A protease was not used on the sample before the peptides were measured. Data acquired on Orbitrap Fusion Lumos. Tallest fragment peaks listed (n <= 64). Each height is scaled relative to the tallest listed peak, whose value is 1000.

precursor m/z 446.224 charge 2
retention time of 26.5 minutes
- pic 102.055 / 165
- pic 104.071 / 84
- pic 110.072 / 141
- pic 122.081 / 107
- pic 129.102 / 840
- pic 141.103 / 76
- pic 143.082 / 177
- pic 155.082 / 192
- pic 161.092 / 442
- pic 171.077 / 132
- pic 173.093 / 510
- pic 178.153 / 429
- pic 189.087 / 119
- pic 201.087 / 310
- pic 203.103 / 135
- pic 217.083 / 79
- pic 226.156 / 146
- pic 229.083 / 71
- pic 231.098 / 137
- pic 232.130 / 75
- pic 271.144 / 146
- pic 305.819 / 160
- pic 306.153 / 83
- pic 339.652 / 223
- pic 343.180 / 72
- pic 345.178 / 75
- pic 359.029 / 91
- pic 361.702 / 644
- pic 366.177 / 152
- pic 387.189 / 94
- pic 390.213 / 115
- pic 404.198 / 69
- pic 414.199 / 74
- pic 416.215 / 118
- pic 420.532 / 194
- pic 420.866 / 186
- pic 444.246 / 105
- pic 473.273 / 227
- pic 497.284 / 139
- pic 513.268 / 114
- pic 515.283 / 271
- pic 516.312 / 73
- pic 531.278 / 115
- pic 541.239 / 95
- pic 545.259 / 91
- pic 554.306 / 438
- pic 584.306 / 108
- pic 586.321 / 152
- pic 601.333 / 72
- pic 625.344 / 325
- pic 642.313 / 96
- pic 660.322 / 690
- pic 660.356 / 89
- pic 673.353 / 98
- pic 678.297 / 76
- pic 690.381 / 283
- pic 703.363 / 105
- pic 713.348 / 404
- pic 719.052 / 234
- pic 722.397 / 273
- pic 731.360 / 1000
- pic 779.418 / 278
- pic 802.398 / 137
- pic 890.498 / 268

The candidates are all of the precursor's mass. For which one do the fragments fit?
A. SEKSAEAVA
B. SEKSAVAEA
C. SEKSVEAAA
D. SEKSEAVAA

C, which is SEKSVEAAA. For the b and y ions, the match counts are 3 for A, 4 for B, 8 for C and 6 for D.

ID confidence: almost certain, 99%
What each peak is: 731.360 = b7; 660.322 = b6; 161.092 = y2; 713.348 = b7-H2O; 143.082 = y2-H2O; 102.055 = imm. E; 802.398 = b8; 189.087 = a2; 531.278 = b5; 513.268 = b5-H2O; 444.246 = int(EKSV); 703.363 = a7; 642.313 = b6-H2O; 387.189 = int(SVEA); 217.083 = b2; 232.130 = y3; 345.178 = b3; 414.199 = b4-H2O